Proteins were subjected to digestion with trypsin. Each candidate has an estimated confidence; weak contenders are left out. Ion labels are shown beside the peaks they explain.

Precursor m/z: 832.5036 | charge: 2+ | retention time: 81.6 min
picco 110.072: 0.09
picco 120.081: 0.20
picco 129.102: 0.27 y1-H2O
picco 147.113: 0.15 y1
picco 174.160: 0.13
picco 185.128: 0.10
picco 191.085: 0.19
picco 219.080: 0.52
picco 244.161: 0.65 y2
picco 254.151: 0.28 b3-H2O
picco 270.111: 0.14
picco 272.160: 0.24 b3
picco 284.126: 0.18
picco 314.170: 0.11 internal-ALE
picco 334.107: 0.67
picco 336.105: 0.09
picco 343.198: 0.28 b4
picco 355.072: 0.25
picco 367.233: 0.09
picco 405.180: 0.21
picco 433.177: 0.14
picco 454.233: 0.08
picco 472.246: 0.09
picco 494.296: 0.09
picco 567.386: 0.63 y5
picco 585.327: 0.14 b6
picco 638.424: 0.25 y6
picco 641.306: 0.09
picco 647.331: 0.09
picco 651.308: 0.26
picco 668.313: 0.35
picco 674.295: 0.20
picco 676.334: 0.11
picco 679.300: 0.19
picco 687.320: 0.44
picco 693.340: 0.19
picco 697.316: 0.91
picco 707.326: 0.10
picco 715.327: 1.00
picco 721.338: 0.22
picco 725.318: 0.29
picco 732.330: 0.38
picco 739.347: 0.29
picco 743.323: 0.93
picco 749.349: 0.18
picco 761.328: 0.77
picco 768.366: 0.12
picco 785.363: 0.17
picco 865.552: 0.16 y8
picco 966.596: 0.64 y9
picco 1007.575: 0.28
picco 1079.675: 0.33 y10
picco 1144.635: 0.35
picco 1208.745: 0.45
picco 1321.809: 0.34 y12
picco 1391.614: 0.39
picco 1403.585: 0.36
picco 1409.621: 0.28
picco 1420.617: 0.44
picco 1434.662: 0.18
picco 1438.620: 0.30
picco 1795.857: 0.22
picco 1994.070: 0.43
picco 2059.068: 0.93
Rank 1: ASLALEITNLAPLLPK
Assignment confidence: confident, 99%
Alternatives: -
Modifications: none | Share of listed intensity explained: 23% | Precursor neutral mass: 1662.993 Da